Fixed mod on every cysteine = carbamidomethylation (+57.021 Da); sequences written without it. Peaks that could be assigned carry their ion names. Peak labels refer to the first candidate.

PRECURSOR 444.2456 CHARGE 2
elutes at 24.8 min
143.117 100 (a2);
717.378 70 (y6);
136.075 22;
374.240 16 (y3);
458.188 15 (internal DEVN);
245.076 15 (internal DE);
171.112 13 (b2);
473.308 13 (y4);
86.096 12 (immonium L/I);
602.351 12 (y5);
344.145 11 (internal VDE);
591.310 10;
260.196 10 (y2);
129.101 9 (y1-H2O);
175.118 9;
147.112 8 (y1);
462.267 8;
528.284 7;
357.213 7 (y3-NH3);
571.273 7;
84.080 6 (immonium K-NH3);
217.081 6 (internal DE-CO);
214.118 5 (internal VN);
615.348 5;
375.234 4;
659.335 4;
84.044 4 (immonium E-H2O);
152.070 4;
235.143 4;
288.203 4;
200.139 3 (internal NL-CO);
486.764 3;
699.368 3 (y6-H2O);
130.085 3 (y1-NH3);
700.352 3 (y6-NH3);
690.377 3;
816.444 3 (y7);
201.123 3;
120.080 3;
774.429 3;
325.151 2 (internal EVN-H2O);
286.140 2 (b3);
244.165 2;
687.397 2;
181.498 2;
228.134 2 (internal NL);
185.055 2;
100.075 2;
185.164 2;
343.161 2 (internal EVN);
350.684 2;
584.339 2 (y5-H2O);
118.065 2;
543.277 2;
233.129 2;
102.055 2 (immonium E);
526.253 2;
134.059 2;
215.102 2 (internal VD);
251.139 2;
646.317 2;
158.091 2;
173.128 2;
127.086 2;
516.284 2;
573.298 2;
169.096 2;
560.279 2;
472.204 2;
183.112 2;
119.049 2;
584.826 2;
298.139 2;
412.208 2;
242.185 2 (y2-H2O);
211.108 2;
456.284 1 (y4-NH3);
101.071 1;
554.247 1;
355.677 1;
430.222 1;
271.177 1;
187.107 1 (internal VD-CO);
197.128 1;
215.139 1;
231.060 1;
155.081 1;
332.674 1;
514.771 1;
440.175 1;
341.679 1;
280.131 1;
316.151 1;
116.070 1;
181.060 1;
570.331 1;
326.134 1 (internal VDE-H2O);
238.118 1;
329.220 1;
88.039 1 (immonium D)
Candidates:
* AVDEVNLK: confident
Elemental formula: C38H66N10O14
Calculated monoisotopic mass: 886.4760 Da
Precursor error: +0.7 ppm
Matched intensity: 67%
Protein match: Complex III subunit II (KIW84_070535, A0A9D4VI25)
Position in protein: 463-470
Taxon: Pisum sativum
Precursor neutral mass: 886.477 Da
Residues whose order the peaks leave open: none

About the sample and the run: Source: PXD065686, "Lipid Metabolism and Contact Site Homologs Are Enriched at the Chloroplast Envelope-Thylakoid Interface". Material from Lathyrus oleraceus was analysed. Sample details: material: chloroplast membrane fraction; extract: sucrose gradient membrane fraction, in-gel tryptic digest. The proteins underwent trypsin digestion. The measurements were made on Orbitrap Eclipse.